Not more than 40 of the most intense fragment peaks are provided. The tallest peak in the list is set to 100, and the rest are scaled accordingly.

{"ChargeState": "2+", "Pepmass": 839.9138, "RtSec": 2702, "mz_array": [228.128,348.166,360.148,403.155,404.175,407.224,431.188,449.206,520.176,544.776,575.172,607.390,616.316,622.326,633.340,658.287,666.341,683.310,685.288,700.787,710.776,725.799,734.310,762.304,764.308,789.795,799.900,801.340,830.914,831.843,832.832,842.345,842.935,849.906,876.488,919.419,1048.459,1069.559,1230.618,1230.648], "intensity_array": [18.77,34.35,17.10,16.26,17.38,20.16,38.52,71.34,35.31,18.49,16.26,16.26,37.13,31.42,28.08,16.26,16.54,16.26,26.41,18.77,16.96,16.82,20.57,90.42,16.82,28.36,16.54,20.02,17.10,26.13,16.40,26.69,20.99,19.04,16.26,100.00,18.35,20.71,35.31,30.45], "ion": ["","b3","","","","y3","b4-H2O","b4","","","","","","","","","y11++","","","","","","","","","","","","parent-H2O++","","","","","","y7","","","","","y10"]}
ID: M(ox)SLTPEQIENIYPK (0.90)
Formula: C74H119N17O25S; Monoisotopic mass: 1677.8284 Da; Precursor mass error: -9.1 ppm; Matched intensity: 23%; Cleavages seen: 4 of 13; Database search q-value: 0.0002; Neutral mass: 1677.813 Da; Residues the ladder does not order: M1-L3, P5-Q7, I8-I11, Y12-K14

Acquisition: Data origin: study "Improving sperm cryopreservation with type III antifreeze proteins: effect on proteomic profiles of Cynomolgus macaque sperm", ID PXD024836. Recorded for this sample: organism: Macaca fascicularis; material: sperm. The proteins were cleaved with trypsin. Run on timsTOF Pro.